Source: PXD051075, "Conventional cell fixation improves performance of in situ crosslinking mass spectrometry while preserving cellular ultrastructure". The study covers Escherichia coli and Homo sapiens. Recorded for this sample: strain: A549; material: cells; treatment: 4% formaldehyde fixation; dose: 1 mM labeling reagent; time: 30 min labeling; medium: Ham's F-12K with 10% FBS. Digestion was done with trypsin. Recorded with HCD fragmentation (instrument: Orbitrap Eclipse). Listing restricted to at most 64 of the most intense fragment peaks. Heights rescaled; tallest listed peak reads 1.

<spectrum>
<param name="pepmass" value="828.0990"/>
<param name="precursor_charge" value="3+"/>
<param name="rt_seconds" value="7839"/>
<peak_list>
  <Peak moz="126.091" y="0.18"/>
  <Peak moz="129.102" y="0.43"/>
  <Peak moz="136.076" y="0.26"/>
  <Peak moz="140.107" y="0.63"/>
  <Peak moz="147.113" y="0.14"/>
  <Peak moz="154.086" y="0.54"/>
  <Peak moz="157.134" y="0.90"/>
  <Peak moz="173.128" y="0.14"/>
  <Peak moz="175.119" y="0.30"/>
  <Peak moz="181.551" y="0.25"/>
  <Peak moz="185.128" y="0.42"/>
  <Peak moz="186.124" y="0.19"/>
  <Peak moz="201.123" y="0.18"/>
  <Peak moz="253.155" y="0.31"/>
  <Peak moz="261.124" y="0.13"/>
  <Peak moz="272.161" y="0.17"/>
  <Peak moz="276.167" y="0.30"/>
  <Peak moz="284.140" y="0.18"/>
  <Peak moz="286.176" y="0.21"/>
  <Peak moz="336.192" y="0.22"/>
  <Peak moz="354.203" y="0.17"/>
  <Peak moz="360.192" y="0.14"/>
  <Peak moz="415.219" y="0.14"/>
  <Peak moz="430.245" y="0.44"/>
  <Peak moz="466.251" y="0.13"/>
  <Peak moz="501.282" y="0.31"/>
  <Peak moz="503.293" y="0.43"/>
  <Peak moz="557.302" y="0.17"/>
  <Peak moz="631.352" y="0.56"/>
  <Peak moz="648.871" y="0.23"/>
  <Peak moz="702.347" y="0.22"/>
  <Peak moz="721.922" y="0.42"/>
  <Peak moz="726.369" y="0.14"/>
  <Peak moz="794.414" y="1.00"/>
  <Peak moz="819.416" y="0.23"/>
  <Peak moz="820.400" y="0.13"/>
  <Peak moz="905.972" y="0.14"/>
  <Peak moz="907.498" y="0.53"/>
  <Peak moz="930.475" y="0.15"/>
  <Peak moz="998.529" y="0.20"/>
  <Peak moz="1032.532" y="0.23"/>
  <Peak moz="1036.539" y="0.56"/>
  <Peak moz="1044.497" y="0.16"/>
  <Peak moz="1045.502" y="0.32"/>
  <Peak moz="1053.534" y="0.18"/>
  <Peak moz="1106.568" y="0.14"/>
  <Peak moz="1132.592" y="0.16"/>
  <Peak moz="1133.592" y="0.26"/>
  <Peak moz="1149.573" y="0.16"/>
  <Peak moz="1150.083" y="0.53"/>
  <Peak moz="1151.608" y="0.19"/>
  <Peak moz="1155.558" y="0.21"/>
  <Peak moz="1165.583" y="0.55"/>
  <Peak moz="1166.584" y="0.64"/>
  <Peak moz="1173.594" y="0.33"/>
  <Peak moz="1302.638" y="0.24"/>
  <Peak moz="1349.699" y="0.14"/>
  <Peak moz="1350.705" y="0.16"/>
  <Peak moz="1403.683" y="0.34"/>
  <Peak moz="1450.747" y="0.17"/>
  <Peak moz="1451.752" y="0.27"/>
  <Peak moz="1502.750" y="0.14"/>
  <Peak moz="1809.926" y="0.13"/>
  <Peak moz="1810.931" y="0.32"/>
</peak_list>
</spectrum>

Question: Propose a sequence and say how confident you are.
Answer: ALSSEGKPYVTK[Propionyl]EELYQNLTR
Confidence in the match: fairly high, 90%
Other possibilities: nothing close

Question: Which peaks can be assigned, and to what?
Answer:
| m/z | ion |
|---|---|
| 136.076 | imm(Y) |
| 157.134 | a2 |
| 173.128 | internal LS-CO |
| 175.119 | y1 |
| 185.128 | b2 |
| 186.124 | y3-H2O^2+ |
| 201.123 | internal LS |
| 261.124 | internal PY |
| 272.161 | b3 |
| 276.167 | y2 |
| 286.176 | internal TK[Propionyl] |
| 360.192 | internal PYV |
| 415.219 | internal TK[Propionyl]E |
| 503.293 | y4 |
| 631.352 | y5 |
| 794.414 | y6 |
| 907.498 | y7 |
| 1032.532 | b10 |
| 1036.539 | y8 |
| 1053.534 | y17-H2O^2+ |
| 1133.592 | b11 |
| 1149.573 | y19^2+ |
| 1165.583 | y9 |
| 1166.584 | y9 13C |
| 1349.699 | y10 |
| 1350.705 | y10 13C |
| 1450.747 | y11 |
| 1451.752 | y11 13C |
| 1809.926 | y14 |

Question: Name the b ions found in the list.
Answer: b2, b3, b10 and b11.

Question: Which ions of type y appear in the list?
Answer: y1, y2, y4, y5, y6, y7, y8, y9, y10, y11, y14 and y19.

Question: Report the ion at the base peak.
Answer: The signal at m/z 794.414 corresponds to y6, namely the last 6 residues (YQNLTR), charge 1+.